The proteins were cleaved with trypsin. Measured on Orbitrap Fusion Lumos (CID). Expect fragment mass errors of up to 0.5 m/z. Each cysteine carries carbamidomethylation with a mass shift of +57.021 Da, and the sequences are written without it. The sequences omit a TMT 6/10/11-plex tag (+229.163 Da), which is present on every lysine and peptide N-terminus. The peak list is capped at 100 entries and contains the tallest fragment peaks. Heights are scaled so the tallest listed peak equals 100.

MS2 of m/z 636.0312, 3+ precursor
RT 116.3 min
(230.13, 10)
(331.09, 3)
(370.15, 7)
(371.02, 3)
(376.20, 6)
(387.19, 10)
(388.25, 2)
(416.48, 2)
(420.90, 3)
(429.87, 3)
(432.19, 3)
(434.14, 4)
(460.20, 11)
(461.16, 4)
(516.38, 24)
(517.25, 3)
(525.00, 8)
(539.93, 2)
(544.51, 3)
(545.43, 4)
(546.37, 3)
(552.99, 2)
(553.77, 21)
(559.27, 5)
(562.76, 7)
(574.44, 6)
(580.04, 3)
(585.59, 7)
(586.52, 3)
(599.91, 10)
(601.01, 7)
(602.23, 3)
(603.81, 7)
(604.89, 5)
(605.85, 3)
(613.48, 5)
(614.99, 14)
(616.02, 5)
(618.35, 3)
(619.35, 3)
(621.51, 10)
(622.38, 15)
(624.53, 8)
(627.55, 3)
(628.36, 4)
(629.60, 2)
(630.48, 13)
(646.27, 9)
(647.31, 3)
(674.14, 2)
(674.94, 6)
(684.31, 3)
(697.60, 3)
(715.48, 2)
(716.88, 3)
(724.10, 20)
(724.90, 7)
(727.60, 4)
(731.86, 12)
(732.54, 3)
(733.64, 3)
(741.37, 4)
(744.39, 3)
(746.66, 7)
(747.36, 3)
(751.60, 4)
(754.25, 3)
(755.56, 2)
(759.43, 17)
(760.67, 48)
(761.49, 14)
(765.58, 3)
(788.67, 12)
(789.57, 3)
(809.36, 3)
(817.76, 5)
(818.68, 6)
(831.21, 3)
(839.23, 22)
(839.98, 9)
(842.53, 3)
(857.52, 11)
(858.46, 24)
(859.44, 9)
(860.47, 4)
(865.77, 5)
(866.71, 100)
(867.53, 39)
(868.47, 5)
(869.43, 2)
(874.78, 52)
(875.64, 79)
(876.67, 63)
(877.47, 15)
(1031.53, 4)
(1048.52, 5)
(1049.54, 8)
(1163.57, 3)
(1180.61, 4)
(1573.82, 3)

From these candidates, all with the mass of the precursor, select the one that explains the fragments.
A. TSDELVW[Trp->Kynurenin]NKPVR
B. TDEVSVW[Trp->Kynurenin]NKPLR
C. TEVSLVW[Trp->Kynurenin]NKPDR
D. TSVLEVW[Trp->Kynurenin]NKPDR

TEVSLVW[Trp->Kynurenin]NKPDR (C).

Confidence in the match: 85%
Ion assignments: 387.19 [y3], 744.39 [y4], 574.44 [y7++], 724.10 [y10++], 788.67 [y11++], 331.09 [b1], 460.20 [b2], 559.27 [b3], 646.27 [b4], 759.43 [b5], 760.67 [b9++], 866.71 [b11++], 370.15 [y3-NH3], 628.36 [b4-H2O], 741.37 [b5-H2O], 857.52 [b11-H2O++], 432.19 [a2], 618.35 [a4], 525.00 [y6++ or b7++], 858.46 [y5 or b6], 388.25 [y3 isotope], 461.16 [b2 isotope], 647.31 [b4 isotope]